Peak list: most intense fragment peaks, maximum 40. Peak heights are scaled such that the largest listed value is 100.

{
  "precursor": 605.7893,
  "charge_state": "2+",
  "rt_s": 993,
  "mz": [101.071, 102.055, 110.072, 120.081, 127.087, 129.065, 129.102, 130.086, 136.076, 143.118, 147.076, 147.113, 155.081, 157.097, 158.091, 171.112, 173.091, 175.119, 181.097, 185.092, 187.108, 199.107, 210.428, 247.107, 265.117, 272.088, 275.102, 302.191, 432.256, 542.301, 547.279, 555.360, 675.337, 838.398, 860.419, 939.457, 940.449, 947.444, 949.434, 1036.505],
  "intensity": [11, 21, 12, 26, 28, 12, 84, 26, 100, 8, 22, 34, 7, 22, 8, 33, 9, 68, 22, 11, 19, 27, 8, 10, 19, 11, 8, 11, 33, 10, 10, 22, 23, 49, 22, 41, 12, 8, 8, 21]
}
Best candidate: SSPTYQDSGIR (99%)
PTMs: none
Elemental formula: C50H79N15O20
Theoretical neutral mass: 1209.5626 Da
Intensity explained: 57%
From protein: Uncharacterized protein (PTTT1_LOCUS3832, A0A8J9WYY4)
Residues: 470-480
Protein's organism: Phaeodactylum tricornutum
Measured neutral mass: 1209.564 Da
Labelled peaks: [(136.076, "immonium Y"), (175.119, "y1"), (838.398, "y7"), (939.457, "y8"), (432.256, "y4"), (171.112, "int GI"), (199.107, "int PT"), (675.337, "y6"), (157.097, "int SP-CO"), (147.076, "a2"), (181.097, "int PT-H2O"), (1036.505, "y9"), (265.117, "int TY"), (185.092, "int SP"), (101.071, "immonium Q"), (247.107, "int TY-H2O"), (547.279, "y5"), (143.118, "int GI-CO"), (158.091, "y1-NH3")]

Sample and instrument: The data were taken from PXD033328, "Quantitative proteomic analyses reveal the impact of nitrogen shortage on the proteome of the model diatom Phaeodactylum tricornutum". Organism(s): Phaeodactylum tricornutum. Conditions of this sample: strain: Pt1 CCMP2561; material: cells; time: 7 days. Cleaved with trypsin. Spectra from Q Exactive HF, fragmentation method HCD.